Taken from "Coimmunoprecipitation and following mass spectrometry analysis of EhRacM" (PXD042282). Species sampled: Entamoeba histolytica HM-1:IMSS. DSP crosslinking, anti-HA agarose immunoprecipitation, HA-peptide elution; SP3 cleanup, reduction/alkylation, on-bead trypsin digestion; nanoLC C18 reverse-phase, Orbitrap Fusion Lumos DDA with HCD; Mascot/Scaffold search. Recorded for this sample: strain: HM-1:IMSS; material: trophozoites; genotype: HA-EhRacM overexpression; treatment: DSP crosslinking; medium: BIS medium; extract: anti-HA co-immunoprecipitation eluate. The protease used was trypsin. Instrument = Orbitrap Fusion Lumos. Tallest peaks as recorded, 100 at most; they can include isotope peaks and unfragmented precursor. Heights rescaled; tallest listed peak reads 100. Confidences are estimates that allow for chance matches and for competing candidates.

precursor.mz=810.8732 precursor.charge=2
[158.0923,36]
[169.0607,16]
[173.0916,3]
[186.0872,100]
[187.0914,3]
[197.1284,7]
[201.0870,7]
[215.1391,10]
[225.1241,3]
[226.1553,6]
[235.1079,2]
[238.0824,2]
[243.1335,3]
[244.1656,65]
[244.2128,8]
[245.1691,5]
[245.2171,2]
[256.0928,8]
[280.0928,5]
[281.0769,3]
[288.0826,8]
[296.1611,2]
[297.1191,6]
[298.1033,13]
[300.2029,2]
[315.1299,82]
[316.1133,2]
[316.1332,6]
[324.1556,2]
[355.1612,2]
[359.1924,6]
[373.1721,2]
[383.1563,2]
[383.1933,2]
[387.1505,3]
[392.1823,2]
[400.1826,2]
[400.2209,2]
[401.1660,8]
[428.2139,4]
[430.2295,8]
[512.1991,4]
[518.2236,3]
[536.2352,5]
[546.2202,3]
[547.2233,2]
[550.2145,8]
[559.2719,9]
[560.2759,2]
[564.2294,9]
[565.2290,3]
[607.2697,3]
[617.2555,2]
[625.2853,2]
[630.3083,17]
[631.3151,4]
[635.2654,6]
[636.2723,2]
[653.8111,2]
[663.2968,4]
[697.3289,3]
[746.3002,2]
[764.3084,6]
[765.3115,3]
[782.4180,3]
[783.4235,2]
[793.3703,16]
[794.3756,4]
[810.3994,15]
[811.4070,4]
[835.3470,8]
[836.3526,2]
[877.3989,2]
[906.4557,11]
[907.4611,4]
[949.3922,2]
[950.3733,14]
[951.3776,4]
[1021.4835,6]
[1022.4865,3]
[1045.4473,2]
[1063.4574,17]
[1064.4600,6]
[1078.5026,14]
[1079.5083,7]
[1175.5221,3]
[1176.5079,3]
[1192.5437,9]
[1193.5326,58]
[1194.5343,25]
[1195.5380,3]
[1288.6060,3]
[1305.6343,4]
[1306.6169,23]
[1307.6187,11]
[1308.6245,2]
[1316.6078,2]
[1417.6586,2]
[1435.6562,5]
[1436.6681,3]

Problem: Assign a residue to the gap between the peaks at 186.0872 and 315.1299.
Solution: Measured gap 129.0427 versus residue mass 129.0426: a match to glutamate (E).

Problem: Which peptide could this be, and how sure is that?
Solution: NAEIN[Deamidated]GDLYAEADPK
Confidence in the match: 0.99
Next best: none

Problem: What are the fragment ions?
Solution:
244.1656 → y2
359.1924 → y3
430.2295 → y4
559.2719 → y5
630.3083 → y6
793.3703 → y7
906.4557 → y8
1021.4835 → y9
1078.5026 → y10
1193.5326 → y11
1306.6169 → y12
653.8111 → y12^2
1435.6562 → y13
186.0872 → b2
315.1299 → b3
428.2139 → b4
226.1553 → y2-H2O
1175.5221 → y11-H2O
1176.5079 → y11-NH3
1288.6060 → y12-H2O
1417.6586 → y13-H2O
169.0607 → b2-NH3
297.1191 → b3-H2O
298.1033 → b3-NH3
1045.4473 → b10-NH3
158.0923 → a2
400.2209 → a4
173.0916 → internal AE-CO
201.0870 → internal AE
215.1391 → internal EI-CO
225.1241 → internal EI-H2O
235.1079 → internal YA
243.1335 → internal EI
288.0826 → internal N[Deamidated]GD
316.1133 → internal EAD
387.1505 → internal AEAD
392.1823 → internal DLY
401.1660 → internal IN[Deamidated]GD
187.0914 → b2 iso1
245.1691 → y2 iso1
316.1332 → b3 iso1
560.2759 → y5 iso1
631.3151 → y6 iso1
794.3756 → y7 iso1
907.4611 → y8 iso1
1022.4865 → y9 iso1
1079.5083 → y10 iso1
1194.5343 → y11 iso1
1195.5380 → y11 iso2
1307.6187 → y12 iso1
1308.6245 → y12 iso2
1436.6681 → y13 iso1

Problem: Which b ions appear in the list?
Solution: b2, b3 and b4.